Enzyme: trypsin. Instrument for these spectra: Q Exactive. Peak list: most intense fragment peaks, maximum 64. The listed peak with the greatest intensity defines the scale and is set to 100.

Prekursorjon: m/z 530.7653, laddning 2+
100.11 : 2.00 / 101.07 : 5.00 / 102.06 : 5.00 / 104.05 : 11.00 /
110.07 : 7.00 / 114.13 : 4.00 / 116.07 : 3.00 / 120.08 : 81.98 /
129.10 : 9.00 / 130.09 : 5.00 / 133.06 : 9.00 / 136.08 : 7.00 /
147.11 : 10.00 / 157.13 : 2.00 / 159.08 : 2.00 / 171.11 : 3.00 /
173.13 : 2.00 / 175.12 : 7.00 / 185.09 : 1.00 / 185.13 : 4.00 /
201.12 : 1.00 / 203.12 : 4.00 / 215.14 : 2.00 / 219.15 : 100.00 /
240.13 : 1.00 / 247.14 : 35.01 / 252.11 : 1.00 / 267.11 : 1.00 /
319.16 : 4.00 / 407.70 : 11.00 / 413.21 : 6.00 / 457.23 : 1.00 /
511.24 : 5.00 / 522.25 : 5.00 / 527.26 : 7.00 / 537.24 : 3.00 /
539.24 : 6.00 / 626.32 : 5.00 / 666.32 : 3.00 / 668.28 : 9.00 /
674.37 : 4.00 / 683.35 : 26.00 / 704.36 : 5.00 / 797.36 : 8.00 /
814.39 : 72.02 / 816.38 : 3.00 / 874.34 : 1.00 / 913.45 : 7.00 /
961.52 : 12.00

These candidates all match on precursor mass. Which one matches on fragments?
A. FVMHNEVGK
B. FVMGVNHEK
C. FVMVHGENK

Choice B, FVMGVNHEK.

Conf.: 0.99
Matched peaks:
m/z 102.06: immonium E
m/z 104.05: immonium M
m/z 110.07: immonium H
m/z 120.08: immonium F
m/z 129.10: y1-H2O
m/z 130.09: y1-NH3
m/z 147.11: y1
m/z 219.15: a2
m/z 247.14: b2
m/z 252.11: internal NH
m/z 267.11: internal HE
m/z 407.70: y7^2
m/z 413.21: y3
m/z 457.23: y8^2
m/z 522.25: parent-NH3^2
m/z 527.26: y4
m/z 626.32: y5
m/z 666.32: y6-NH3
m/z 683.35: y6
m/z 797.36: y7-NH3
m/z 814.39: y7
m/z 913.45: y8